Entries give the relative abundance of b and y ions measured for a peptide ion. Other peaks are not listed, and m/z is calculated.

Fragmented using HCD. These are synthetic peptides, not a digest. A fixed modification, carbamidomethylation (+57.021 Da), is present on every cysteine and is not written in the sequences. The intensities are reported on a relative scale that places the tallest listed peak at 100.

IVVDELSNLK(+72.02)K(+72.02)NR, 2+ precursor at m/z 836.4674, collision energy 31
[175.119,67.4] (y1+)
[213.160,97.1] (b2+)
[289.162,22.9] (y2+)
[312.228,6.6] (b3+)
[427.255,20.8] (b4+)
[502.280,2.4] (y7++)
[556.298,11.3] (b5+)
[592.332,1.3] (b10++)
[669.382,4.2] (b6+)
[680.857,3.8] (y10++)
[689.394,47.9] (y4+)
[730.391,45.2] (y11++)
[756.414,5.0] (b7+)
[802.478,10.8] (y5+)
[870.457,6.2] (b8+)
[983.541,10.5] (b9+)
[1003.553,100.0] (y7+)
[1116.637,25.7] (y8+)
[1183.657,1.4] (b10+)
[1245.680,23.5] (y9+)
[1360.707,37.2] (y10+)
[1459.775,49.7] (y11+)

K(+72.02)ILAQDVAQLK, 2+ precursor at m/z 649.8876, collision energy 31
[147.113,18.1] (y1+)
[260.197,11.5] (y2+)
[313.697,0.3] (b5++)
[314.207,58.3] (b2+)
[388.255,11.1] (y3+)
[401.227,0.4] (y7++)
[420.745,0.2] (b7++)
[427.292,25.1] (b3+)
[456.263,2.7] (b8++)
[459.293,18.1] (y4+)
[498.329,5.4] (b4+)
[520.293,0.2] (b9++)
[549.830,0.4] (y10++)
[558.361,15.0] (y5+)
[576.835,0.1] (b10++)
[673.388,15.2] (y6+)
[741.414,2.2] (b6+)
[801.446,19.4] (y7+)
[840.483,2.1] (b7+)
[872.484,55.4] (y8+)
[911.520,2.9] (b8+)
[985.568,100.0] (y9+)
[1039.578,0.8] (b9+)
[1098.652,10.5] (y10+)
[1152.662,0.4] (b10+)

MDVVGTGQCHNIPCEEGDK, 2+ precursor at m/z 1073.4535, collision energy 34
[147.113,7.9] (y1+)
[247.075,54.0] (b2+)
[262.140,6.9] (y2+)
[319.161,18.6] (y3+)
[346.143,44.2] (b3+)
[445.212,3.8] (b4+)
[448.204,19.8] (y4+)
[577.246,9.2] (y5+)
[603.281,3.1] (b6+)
[737.277,12.0] (y6+)
[822.841,3.2] (y14++)
[834.330,100.0] (y7+)
[851.351,11.2] (y15++)
[900.886,4.5] (y16++)
[947.414,10.1] (y8+)
[950.420,3.3] (y17++)
[1061.457,7.2] (y9+)
[1085.450,5.3] (b10+)
[1198.516,10.3] (y10+)
[1199.493,29.0] (b11+)
[1312.577,10.5] (b12+)
[1358.546,4.6] (y11+)
[1543.626,4.2] (y13+)
[1701.696,12.2] (y15+)

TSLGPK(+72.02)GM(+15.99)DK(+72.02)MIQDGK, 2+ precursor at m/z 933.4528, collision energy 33
[147.113,16.5] (y1+)
[189.087,26.9] (b2+)
[204.134,78.6] (y2+)
[302.171,4.7] (b3+)
[319.161,75.7] (y3+)
[359.193,9.7] (b4+)
[447.220,80.0] (y4+)
[488.226,2.5] (b9++)
[560.304,66.7] (y5+)
[656.361,6.2] (b6+)
[691.344,43.8] (y6+)
[705.834,7.7] (y11++)
[754.360,97.1] (y12++)
[774.376,7.7] (b13++)
[782.871,46.4] (y13++)
[839.413,13.1] (y14++)
[891.460,36.1] (y7+)
[975.445,3.4] (b9+)
[1006.487,31.5] (y8+)
[1153.523,17.2] (y9+)
[1175.561,6.2] (b10+)
[1210.544,100.0] (y10+)
[1306.602,4.8] (b11+)
[1410.660,15.6] (y11+)
[1507.713,20.1] (y12+)
[1547.744,3.1] (b13+)
[1564.734,21.0] (y13+)

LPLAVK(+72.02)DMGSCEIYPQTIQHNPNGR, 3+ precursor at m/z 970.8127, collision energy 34
[175.119,9.2] (y1+)
[211.144,27.5] (b2+)
[232.140,2.8] (y2+)
[324.228,9.9] (b3+)
[346.183,1.3] (y3+)
[347.673,2.0] (y6++)
[395.265,16.7] (b4+)
[443.236,32.0] (y4+)
[468.244,1.4] (y8++)
[494.334,10.6] (b5+)
[499.273,1.3] (b9++)
[518.768,1.5] (y9++)
[542.789,1.2] (b10++)
[557.279,24.4] (y5+)
[582.797,1.8] (y10++)
[622.804,1.1] (b11++)
[631.323,23.4] (y11++)
[694.338,22.8] (y6+)
[694.450,6.0] (b6+)
[712.855,9.3] (y12++)
[809.477,9.4] (b7+)
[822.397,23.8] (y7+)
[935.481,12.1] (y8+)
[937.955,5.7] (b16++)
[940.517,6.1] (b8+)
[997.539,4.7] (b9+)
[1036.528,21.2] (y9+)
[1084.571,3.7] (b10+)
[1164.587,8.3] (y10+)
[1261.640,100.0] (y11+)
[1424.703,25.2] (y12+)
[1537.787,4.5] (y13+)
[1666.830,1.9] (y14+)

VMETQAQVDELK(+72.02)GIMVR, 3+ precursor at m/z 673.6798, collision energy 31
[175.119,39.5] (y1+)
[203.118,23.5] (y3++)
[231.116,23.1] (b2+)
[274.187,6.0] (y2+)
[360.159,9.7] (b3+)
[388.228,9.1] (y6++)
[405.228,24.7] (y3+)
[444.770,4.8] (y7++)
[461.206,3.8] (b4+)
[518.312,7.9] (y4+)
[575.333,100.0] (y5+)
[589.265,15.2] (b5+)
[616.339,1.4] (y10++)
[660.302,10.4] (b6+)
[751.364,0.8] (b13++)
[775.449,34.6] (y6+)
[788.361,17.2] (b7+)
[887.429,7.2] (b8+)
[888.534,20.4] (y7+)
[922.960,1.2] (b16++)
[1002.456,3.8] (b9+)
[1017.576,6.8] (y8+)
[1131.499,1.0] (b10+)
[1132.603,16.1] (y9+)
[1231.672,6.0] (y10+)
[1244.583,2.8] (b11+)
[1359.730,1.4] (y11+)
[1430.767,0.8] (y12+)

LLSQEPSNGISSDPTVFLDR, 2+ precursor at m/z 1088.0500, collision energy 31
[175.119,58.6] (y1+)
[227.175,38.8] (b2+)
[290.146,24.2] (y2+)
[314.207,14.3] (b3+)
[403.230,29.1] (y3+)
[442.266,26.4] (b4+)
[550.298,72.2] (y4+)
[568.783,1.6] (y10++)
[571.309,51.7] (b5+)
[649.367,9.2] (y5+)
[668.361,2.8] (b6+)
[750.414,3.0] (y6+)
[754.373,1.9] (y14++)
[755.393,1.3] (b7+)
[802.899,36.5] (y15++)
[847.467,100.0] (y7+)
[867.421,4.2] (y16++)
[869.436,10.1] (b8+)
[926.458,6.0] (b9+)
[931.450,0.8] (y17++)
[962.494,11.0] (y8+)
[1039.542,3.3] (b10+)
[1049.526,14.0] (y9+)
[1126.574,0.8] (b11+)
[1136.558,70.7] (y10+)
[1213.606,2.0] (b12+)
[1249.642,8.0] (y11+)
[1306.664,25.1] (y12+)
[1328.633,3.9] (b13+)
[1420.707,1.8] (y13+)
[1507.739,4.6] (y14+)
[1604.792,41.8] (y15+)
[1625.802,0.5] (b16+)
[1733.834,1.6] (y16+)

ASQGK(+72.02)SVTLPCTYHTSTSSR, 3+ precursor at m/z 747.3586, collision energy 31
[159.076,19.9] (b2+)
[175.095,4.3] (y3++)
[175.119,100.0] (y1+)
[287.135,10.3] (b3+)
[344.156,21.4] (b4+)
[349.183,13.6] (y3+)
[388.188,43.9] (y7++)
[416.214,6.8] (b8++)
[520.244,72.6] (y9++)
[544.273,31.4] (b5+)
[638.310,4.4] (y6+)
[648.786,18.1] (y11++)
[775.369,66.5] (y7+)
[938.433,13.5] (y8+)
[989.962,11.4] (b18++)
[1039.480,6.0] (y9+)

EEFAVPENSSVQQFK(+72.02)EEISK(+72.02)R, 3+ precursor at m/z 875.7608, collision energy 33
[175.119,100.0] (y1+)
[259.092,58.3] (b2+)
[375.235,6.4] (y2+)
[406.161,13.7] (b3+)
[462.267,20.0] (y3+)
[477.198,10.9] (b4+)
[833.436,10.0] (y6+)
[1033.552,12.3] (y7+)
[1180.621,9.4] (y8+)
[1308.679,11.8] (y9+)
[1436.738,8.2] (y10+)

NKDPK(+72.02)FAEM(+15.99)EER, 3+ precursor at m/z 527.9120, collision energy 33
[175.119,100.0] (y1+)
[243.145,12.5] (b2+)
[290.623,3.4] (y4++)
[304.162,5.0] (y2+)
[328.174,7.3] (b5++)
[358.172,52.9] (b3+)
[390.663,3.3] (y6++)
[433.204,11.8] (y3+)
[455.225,6.9] (b4+)
[580.240,25.6] (y4+)
[612.782,4.5] (y9++)
[655.341,34.8] (b5+)
[704.308,30.3] (b11++)
[709.282,30.1] (y5+)
[734.343,3.7] (y11++)
[780.319,37.7] (y6+)
[802.409,7.6] (b6+)
[927.388,28.1] (y7+)